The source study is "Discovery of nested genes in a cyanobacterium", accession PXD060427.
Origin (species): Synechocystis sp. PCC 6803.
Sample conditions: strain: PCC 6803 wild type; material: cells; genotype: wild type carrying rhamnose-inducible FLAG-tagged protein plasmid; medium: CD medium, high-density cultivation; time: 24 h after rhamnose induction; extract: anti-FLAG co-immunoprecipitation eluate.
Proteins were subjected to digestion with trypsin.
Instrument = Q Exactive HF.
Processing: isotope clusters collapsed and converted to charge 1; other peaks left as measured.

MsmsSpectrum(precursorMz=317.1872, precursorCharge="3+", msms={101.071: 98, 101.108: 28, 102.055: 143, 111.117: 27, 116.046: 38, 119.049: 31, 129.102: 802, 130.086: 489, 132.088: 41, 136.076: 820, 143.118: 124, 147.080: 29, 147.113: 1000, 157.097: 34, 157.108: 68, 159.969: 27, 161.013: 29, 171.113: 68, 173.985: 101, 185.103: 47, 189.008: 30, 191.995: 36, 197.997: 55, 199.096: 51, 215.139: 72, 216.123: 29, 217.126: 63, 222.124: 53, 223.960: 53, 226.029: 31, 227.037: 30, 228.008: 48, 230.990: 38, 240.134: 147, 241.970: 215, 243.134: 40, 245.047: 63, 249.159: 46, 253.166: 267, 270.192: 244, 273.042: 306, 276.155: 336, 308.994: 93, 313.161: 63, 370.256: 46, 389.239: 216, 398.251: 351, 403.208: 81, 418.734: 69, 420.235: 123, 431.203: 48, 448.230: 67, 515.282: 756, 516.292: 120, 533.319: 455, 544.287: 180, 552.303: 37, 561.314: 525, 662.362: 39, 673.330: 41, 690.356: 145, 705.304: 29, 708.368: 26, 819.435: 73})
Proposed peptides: {"IRQYIEK": "very high, 99%"}
PTMs: none | Error: +0.5 ppm | Explained intensity: 64% | Bond coverage: 6 of 6 | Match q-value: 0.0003 | Protein match: Small ribosomal subunit protein uS3 (rpsC, P73314) | Location: 39-45 | Order taken from the database: none
What each peak is: 101.071 Q immonium; 101.108 K immonium; 102.055 E immonium; 129.102 y1-H2O; 130.086 y1-NH3; 136.076 Y immonium; 147.113 y1; 215.139 internal IE-CO; 243.134 internal IE; 253.166 b2-NH3; 270.192 b2; 276.155 y2; 370.256 a3; 389.239 y3; 398.251 b3; 418.734 y6^2; 448.230 internal RQY; 533.319 a4; 544.287 b4-NH3; 552.303 y4; 561.314 b4; 819.435 y6-NH3